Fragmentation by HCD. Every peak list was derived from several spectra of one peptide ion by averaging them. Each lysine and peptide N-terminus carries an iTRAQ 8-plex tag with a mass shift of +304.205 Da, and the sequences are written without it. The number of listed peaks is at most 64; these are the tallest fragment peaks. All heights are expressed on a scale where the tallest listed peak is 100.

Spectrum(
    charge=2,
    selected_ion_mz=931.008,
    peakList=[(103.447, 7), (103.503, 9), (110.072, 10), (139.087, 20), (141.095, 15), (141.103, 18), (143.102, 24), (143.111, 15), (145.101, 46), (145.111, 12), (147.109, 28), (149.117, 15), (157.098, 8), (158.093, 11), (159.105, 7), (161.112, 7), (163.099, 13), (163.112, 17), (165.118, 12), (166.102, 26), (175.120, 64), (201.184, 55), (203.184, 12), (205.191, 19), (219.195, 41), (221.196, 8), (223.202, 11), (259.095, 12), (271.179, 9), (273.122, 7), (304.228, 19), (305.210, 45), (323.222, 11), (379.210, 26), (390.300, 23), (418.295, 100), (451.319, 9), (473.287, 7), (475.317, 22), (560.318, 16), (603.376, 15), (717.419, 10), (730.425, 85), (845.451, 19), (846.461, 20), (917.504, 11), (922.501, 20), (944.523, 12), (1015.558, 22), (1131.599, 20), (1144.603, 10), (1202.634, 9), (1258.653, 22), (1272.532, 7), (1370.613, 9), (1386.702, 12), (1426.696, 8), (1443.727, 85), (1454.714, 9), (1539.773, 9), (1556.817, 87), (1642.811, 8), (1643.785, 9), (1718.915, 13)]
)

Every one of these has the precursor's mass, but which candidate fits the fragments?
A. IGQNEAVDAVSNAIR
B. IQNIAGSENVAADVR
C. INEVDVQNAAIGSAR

A. Tally of matched b and y ions: 19 for A, 3 for B and 3 for C.

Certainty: almost certain, 99%
Fragment matches: 158.09 (y1-NH3), 175.12 (y1), 271.18 (y2-NH3), 273.12 (int. SNA), 305.21 (cleaved tag), 390.30 (a1), 418.30 (b1), 473.29 (y4), 475.32 (b2), 560.32 (y5), 603.38 (b3), 717.42 (b4), 730.43 (y7), 845.45 (y8), 846.46 (b5), 917.50 (b6), 922.50 (p-NH3++), 944.52 (y9), 1015.56 (y10), 1131.60 (b8), 1144.60 (y11), 1202.63 (b9), 1258.65 (y12), 1386.70 (y13), 1426.70 (y14-NH3), 1443.73 (y14)